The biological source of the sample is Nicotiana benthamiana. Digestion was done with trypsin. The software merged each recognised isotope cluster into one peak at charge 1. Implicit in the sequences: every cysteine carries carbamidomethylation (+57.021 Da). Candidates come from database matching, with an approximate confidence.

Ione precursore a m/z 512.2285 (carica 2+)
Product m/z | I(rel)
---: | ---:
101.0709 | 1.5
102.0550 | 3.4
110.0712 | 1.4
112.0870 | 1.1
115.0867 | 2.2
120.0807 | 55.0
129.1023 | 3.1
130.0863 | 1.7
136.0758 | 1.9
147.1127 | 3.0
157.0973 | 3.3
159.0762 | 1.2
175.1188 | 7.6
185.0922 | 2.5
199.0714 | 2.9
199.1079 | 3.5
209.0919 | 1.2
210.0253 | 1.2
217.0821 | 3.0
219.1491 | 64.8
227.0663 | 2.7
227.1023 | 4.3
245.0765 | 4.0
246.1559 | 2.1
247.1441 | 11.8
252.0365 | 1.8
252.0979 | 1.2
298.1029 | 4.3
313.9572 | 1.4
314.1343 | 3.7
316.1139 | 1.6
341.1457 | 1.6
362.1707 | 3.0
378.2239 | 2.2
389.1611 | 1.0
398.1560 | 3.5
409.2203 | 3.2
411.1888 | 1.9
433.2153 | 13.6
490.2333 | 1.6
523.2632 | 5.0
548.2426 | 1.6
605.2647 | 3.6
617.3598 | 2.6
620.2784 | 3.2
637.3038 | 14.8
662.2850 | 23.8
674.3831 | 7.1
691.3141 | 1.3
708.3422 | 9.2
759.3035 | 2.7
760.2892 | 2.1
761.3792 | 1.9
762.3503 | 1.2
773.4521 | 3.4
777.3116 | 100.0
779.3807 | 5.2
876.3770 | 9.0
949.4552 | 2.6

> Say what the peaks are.
175.12 is y1 +R | 433.22 is y4 +SGN | 548.24 is y5 +D | 605.26 is y6 +G | 662.29 is y7 +G | 777.31 is y8 +D | 389.16 is y8++ | 876.38 is y9 +V | 247.14 is b2 +FV | 362.17 is b3 +D | 759.30 is y8-H2O | 760.29 is y8-NH3 | 219.15 is a2 | 112.09 is R-NH3 immonium | 120.08 is F immonium

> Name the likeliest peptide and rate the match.
FVDGGDSGNR
Assignment confidence: high, 99%
Could also be: none close

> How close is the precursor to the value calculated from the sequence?
The theoretical value, m/z 512.2281, yields a relative error of +0.7 ppm.